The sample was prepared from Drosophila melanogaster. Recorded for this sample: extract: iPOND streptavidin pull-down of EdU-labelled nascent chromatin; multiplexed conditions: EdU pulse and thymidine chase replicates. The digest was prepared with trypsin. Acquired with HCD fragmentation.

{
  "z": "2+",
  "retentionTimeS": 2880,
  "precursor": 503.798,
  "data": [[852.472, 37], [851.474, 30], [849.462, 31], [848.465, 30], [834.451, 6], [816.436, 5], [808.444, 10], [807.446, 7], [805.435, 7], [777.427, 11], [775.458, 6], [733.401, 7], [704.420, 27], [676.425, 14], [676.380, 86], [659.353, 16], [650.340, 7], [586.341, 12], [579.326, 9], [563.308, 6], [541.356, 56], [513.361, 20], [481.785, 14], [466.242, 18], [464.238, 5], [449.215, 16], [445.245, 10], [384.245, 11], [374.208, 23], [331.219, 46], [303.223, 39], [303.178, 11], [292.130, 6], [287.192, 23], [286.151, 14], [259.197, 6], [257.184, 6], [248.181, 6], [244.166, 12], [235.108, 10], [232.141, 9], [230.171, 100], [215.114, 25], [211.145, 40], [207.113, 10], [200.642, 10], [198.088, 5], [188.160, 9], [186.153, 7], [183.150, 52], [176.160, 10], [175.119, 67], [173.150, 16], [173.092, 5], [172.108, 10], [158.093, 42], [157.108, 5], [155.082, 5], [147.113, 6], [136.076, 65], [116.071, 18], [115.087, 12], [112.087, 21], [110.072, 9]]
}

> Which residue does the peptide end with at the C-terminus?
Arginine (R).

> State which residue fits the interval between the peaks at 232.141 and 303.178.
Between the peaks lies a gap of 71.037, matching alanine (A), for which the residue mass is 71.037.

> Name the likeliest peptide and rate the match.
#1 (+229.16)-TPIYAGR (99%)

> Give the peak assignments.
| m/z | ion |
|---|---|
| 175.119 | y1 |
| 232.141 | y2 |
| 303.178 | y3 |
| 466.242 | y4 |
| 579.326 | y5 |
| 676.380 | y6 |
| 331.219 | b1 |
| 541.356 | b3 |
| 704.420 | b4 |
| 775.458 | b5 |
| 157.108 | y1-H2O |
| 158.093 | y1-NH3 |
| 215.114 | y2-NH3 |
| 286.151 | y3-NH3 |
| 449.215 | y4-NH3 |
| 659.353 | y6-NH3 |
| 303.223 | a1 |
| 513.361 | a3 |
| 676.425 | a4 |
| 183.150 | internal PI-CO |
| 207.113 | internal YA-CO |
| 211.145 | internal PI |
| 235.108 | internal YA |
| 292.130 | internal YAG |
| 374.208 | internal PIY |
| 445.245 | internal PIYA |
| 112.087 | imm. R-NH3 |
| 136.076 | imm. Y |
| 230.171 | intact tag |

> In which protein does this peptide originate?
IP19903p (CG3884-RB, C6SV36), residues 182 to 188 (shared; other genes: 1).